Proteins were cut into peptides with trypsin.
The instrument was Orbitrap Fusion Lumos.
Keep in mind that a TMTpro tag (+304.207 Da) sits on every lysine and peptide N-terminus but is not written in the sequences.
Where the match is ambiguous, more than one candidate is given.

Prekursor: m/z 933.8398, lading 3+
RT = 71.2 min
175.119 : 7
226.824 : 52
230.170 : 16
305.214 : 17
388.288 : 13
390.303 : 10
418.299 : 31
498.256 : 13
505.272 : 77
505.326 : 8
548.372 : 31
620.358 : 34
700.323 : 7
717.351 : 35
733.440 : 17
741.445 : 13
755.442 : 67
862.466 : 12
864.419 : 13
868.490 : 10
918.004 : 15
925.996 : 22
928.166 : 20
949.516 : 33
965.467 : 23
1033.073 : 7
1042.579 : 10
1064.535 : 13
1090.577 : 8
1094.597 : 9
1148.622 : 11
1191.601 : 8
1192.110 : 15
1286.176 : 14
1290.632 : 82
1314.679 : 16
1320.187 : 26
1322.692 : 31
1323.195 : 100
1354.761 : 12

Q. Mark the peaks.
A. y1 at 175.12, tag ion at 305.21, a1 at 390.30, b1 at 418.30, y4 at 505.27, b2 at 505.33, b3 at 620.36, y6-17 at 700.32, y6 at 717.35, b4 at 733.44, b8^2 at 755.44, y7 at 864.42, b10^2 at 868.49, y13^2 at 926.00, prec-17^3 at 928.17, b6 at 949.52, y8 at 965.47, b13-18^2 at 1033.07, y9 at 1064.54, y16^2 at 1090.58, y18^2 at 1191.60, y18^2+i at 1192.11, y11 at 1290.63

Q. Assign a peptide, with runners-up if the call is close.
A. ISDLTDQKPEVTFPDTQTR (high, 99%)

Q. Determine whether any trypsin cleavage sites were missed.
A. Zero.

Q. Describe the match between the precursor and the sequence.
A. +1.0 ppm, based on a calculated m/z of 933.8389.

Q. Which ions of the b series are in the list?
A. b1, b2, b3, b4, b6, b8 and b10.